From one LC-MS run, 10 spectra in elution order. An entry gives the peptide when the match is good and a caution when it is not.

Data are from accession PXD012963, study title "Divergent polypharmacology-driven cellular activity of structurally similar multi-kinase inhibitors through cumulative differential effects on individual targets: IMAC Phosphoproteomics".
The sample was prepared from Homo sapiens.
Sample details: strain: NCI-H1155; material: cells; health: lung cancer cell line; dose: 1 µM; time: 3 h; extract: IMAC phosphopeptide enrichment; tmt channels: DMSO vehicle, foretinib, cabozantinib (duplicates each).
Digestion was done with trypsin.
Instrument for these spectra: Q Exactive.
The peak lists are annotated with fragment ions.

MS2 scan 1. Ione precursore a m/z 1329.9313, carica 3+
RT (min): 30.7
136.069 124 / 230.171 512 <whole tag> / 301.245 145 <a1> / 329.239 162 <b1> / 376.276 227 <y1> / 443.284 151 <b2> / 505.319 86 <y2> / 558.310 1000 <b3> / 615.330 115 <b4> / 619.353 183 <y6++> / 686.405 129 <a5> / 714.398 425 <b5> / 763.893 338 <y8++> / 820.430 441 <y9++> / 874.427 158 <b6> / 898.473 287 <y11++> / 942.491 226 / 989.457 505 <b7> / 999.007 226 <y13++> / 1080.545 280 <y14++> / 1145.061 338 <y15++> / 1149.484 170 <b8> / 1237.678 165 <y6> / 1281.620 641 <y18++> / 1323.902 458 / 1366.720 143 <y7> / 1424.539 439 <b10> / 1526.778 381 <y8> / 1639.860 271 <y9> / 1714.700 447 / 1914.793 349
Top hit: (+229.16)-VNDGVC(+57.02)DC(+57.02)C(+57.02)DGTDEYNSGVIC(+57.02)ENTC(+57.02)K(+229.16)EK(+229.16) selected as M+2 (0.99)
PTMs: a TMT 6/10/11-plex tag on the N-terminus, carbamidomethylation on C6, carbamidomethylation on C8, carbamidomethylation on C9, carbamidomethylation on C21, carbamidomethylation on C25, a TMT 6/10/11-plex tag on K26 and a TMT 6/10/11-plex tag on K28
Monoisotopic mass: 3984.7513 Da
Protein: Glucosidase 2 subunit beta (PRKCSH, P14314)

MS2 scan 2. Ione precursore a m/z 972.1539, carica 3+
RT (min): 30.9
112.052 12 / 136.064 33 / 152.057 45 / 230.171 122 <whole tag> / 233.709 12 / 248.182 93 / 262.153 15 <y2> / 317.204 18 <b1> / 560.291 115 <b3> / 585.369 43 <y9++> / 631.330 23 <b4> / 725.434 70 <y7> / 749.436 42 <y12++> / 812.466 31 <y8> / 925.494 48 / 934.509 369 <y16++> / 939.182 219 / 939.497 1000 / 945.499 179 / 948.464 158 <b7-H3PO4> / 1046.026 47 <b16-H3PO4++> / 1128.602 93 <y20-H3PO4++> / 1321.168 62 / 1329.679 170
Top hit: (+229.16)-SQDATFS(+79.97)PGSEQAEK(+229.16)SPGPIVSR selected as M+1 (0.80); alternatively (+229.16)-SQDAT(+79.97)FSPGSEQAEK(+229.16)SPGPIVSR selected as M+1 (0.10)
The fragments leave the site open.
Protein: Zinc finger C3HC-type protein 1 (ZC3HC1, Q86WB0)

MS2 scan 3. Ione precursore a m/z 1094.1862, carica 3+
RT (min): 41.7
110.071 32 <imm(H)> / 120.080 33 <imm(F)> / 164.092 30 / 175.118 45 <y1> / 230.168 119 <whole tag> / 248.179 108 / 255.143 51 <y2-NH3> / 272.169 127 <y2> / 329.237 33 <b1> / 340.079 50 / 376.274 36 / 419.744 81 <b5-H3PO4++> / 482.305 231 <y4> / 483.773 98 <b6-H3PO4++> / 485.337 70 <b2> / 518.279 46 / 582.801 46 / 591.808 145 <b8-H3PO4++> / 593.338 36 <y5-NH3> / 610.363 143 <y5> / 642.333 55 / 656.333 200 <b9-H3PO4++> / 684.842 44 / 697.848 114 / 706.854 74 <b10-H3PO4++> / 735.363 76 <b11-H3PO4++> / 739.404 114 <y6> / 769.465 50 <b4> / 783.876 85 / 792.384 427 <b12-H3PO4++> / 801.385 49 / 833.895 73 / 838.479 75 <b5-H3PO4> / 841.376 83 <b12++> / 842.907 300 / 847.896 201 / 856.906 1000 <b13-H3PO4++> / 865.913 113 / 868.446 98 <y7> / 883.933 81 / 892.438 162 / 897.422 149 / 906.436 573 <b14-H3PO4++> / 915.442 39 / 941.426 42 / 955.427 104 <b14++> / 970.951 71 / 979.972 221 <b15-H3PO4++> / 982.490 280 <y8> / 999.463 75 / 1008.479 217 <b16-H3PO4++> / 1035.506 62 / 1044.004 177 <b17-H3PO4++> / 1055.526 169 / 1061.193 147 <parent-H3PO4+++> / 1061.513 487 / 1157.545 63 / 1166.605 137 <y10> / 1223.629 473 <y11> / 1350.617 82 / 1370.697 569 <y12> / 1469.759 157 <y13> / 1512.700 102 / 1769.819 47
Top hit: (+229.16)-VRHFS(+79.97)QSEETGNEVFGALNEEQPLPR selected as M+1 (0.99)
PTMs: a TMT 6/10/11-plex tag on the N-terminus and phosphorylation on S5
Monoisotopic mass: 3278.5560 Da
Protein: Ral GTPase-activating protein subunit alpha-1 (RALGAPA1, Q6GYQ0)

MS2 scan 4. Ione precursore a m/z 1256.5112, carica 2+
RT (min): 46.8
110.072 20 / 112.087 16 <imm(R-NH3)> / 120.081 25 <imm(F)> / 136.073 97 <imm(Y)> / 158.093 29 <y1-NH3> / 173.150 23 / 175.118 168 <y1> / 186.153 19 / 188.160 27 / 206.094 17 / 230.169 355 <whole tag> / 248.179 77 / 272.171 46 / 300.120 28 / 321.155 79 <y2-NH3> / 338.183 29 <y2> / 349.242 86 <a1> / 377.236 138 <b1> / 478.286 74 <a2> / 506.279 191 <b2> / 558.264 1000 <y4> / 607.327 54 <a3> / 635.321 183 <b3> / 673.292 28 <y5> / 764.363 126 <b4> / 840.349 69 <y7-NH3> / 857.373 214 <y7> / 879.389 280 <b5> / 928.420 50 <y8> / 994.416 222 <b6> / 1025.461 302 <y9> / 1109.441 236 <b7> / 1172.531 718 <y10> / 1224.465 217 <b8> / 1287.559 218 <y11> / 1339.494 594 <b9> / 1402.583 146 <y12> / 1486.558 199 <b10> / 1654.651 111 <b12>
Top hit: (+229.16)-FEEEDDDDDFPAPSDGYYR selected as M+1 (0.99)
PTMs: a TMT 6/10/11-plex tag on the N-terminus
Monoisotopic mass: 2510.0237 Da
Protein: Synaptic vesicle glycoprotein 2A (SV2A, Q7L0J3)

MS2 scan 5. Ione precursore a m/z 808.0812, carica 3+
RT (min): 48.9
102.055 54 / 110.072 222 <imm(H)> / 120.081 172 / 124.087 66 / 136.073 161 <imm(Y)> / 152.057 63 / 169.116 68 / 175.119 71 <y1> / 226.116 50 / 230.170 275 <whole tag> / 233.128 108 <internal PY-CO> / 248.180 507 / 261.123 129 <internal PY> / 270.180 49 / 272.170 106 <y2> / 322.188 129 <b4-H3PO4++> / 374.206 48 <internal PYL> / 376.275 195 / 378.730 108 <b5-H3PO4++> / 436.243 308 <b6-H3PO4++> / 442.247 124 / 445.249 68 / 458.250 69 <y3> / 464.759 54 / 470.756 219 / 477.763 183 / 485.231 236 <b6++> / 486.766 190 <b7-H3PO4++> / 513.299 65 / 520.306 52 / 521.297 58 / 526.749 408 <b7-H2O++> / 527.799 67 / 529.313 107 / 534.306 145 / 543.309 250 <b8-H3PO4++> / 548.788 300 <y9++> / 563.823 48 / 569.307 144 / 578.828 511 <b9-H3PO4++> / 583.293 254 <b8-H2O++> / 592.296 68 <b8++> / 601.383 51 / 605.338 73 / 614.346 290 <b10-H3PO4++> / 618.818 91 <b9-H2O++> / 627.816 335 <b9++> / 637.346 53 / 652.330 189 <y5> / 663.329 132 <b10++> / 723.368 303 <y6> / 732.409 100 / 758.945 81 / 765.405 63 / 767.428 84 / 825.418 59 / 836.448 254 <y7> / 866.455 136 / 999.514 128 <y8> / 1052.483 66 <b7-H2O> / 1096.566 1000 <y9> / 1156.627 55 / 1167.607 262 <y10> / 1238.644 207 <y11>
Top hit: (+229.16)-RTSS(+79.97)LDTLAAPYLAGHWPR selected as M+1 (0.50); alternatively (+229.16)-RTS(+79.97)SLDTLAAPYLAGHWPR selected as M+1 (0.35); alternatively (+229.16)-RT(+79.97)SSLDTLAAPYLAGHWPR selected as M+1 (0.15)
The fragments leave the site open.
Protein: Protein FAM117B (FAM117B, Q6P1L5)

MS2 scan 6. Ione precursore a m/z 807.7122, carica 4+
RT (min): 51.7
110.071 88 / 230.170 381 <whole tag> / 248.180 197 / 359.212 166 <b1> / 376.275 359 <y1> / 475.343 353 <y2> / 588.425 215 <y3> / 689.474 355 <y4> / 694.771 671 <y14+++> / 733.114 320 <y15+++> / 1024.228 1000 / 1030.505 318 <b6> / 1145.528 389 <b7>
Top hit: (+229.16)-EWQELDDAEK(+229.16)VQREPLLTLVK(+229.16) selected as M+1 (0.85)
PTMs: a TMT 6/10/11-plex tag on the N-terminus, a TMT 6/10/11-plex tag on K10 and a TMT 6/10/11-plex tag on K21
Monoisotopic mass: 3225.8218 Da
Protein: 26S proteasome non-ATPase regulatory subunit 2 (PSMD2, Q13200)

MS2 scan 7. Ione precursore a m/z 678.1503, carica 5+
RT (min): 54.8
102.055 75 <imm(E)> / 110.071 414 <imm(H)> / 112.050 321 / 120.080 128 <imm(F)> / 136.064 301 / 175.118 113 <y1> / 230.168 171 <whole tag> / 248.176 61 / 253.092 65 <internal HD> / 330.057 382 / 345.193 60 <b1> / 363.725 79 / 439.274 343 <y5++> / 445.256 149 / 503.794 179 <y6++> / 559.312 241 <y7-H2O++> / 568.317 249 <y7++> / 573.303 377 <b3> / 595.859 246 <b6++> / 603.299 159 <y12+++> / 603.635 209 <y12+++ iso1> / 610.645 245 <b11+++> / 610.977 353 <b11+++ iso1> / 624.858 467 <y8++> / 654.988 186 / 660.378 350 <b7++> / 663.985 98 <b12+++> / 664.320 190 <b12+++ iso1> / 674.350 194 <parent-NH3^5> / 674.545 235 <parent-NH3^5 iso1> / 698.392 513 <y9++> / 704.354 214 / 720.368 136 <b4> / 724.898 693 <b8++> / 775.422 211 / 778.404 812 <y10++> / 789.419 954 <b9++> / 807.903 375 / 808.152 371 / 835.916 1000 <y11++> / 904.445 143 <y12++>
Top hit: (+229.16)-DIDFLK(+229.16)EEEHDC(+57.02)FLEEIMTK(+229.16)R selected as M+2 (0.99)
PTMs: a TMT 6/10/11-plex tag on the N-terminus, a TMT 6/10/11-plex tag on K6, carbamidomethylation on C12 and a TMT 6/10/11-plex tag on K20
Monoisotopic mass: 3383.7350 Da
Protein: Inosine-5'-monophosphate dehydrogenase 2 (IMPDH2, P12268)

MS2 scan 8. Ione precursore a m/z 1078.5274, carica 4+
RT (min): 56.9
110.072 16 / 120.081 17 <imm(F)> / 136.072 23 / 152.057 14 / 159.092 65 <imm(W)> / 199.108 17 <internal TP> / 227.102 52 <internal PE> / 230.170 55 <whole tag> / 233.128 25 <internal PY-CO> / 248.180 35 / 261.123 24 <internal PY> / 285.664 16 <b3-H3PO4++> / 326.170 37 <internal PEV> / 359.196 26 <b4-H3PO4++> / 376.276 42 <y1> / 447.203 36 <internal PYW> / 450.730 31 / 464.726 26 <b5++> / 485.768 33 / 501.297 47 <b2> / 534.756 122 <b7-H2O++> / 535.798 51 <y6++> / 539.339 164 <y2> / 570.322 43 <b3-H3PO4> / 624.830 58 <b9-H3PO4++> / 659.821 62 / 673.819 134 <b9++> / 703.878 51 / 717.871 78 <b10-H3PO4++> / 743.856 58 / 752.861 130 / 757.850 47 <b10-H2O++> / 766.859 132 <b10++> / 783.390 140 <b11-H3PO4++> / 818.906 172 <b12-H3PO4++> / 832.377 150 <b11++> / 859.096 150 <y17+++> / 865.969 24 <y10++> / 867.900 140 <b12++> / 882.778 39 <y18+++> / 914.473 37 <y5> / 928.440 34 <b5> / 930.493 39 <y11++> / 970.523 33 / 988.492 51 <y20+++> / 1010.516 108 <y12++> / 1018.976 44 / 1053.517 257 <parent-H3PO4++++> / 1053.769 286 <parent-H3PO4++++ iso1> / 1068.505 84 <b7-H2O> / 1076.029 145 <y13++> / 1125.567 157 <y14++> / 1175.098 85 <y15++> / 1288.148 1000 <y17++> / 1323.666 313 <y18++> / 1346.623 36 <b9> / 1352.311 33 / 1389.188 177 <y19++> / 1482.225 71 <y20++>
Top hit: (+229.16)-RDS(+79.97)FIGTPYWMAPEVVMC(+57.02)ETSK(+229.16)DRPYDYK(+229.16) selected as M+2 (0.99)
PTMs: a TMT 6/10/11-plex tag on the N-terminus, phosphorylation on S3, carbamidomethylation on C18, a TMT 6/10/11-plex tag on K22 and a TMT 6/10/11-plex tag on K29
Monoisotopic mass: 4308.0704 Da
Protein: STE20-like serine/threonine-protein kinase (SLK, Q9H2G2)

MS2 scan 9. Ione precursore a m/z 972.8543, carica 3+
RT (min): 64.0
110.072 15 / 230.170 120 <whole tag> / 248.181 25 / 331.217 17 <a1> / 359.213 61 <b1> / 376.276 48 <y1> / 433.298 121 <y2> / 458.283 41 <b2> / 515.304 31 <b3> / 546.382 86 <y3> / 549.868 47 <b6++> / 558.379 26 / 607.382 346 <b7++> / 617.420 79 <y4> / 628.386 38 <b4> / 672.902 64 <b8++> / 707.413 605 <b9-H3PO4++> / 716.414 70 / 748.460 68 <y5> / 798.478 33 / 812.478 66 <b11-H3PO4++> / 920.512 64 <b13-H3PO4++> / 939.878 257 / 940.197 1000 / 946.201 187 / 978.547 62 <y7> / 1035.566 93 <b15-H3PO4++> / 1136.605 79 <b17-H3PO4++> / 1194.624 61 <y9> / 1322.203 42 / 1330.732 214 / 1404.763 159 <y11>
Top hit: (+229.16)-EVGLLK(+229.16)DMS(+79.97)PLSETEMALGK(+229.16) selected as M+1 (0.99)
PTMs: a TMT 6/10/11-plex tag on the N-terminus, a TMT 6/10/11-plex tag on K6, phosphorylation on S9 and a TMT 6/10/11-plex tag on K20
Monoisotopic mass: 2914.5405 Da
Protein: Microtubule-associated protein 4 (MAP4, P27816)

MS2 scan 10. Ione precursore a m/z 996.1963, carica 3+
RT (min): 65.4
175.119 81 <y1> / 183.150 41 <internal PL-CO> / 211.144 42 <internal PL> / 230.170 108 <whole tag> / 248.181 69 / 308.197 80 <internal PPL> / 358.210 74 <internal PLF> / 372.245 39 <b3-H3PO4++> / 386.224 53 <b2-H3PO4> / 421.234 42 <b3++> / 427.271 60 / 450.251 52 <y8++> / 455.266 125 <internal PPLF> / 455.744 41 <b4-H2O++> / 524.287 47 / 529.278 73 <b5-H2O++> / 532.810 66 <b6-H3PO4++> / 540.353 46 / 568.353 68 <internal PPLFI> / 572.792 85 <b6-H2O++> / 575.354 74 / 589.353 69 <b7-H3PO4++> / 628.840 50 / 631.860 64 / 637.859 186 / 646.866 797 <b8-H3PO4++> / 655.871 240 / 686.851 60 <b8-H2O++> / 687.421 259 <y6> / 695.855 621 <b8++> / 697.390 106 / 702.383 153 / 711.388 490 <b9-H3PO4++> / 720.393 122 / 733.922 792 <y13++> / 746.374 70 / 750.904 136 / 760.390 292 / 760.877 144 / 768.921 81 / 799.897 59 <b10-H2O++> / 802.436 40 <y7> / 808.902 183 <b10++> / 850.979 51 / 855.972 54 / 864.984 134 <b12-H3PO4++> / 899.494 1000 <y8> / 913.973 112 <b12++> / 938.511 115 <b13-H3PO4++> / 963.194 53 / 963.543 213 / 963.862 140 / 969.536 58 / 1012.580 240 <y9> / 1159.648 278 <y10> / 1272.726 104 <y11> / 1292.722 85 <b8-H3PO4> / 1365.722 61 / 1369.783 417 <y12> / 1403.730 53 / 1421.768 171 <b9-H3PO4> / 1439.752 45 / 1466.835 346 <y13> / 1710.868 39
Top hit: (+229.16)-S(+79.97)SK(+229.16)SFSLDEPPLFIPDNIATIR selected as M+1 (0.75); alternatively (+229.16)-SS(+79.97)K(+229.16)SFSLDEPPLFIPDNIATIR selected as M+1 (0.25)
The fragments leave the site open.
Protein: PHD finger protein 3 (PHF3, Q92576)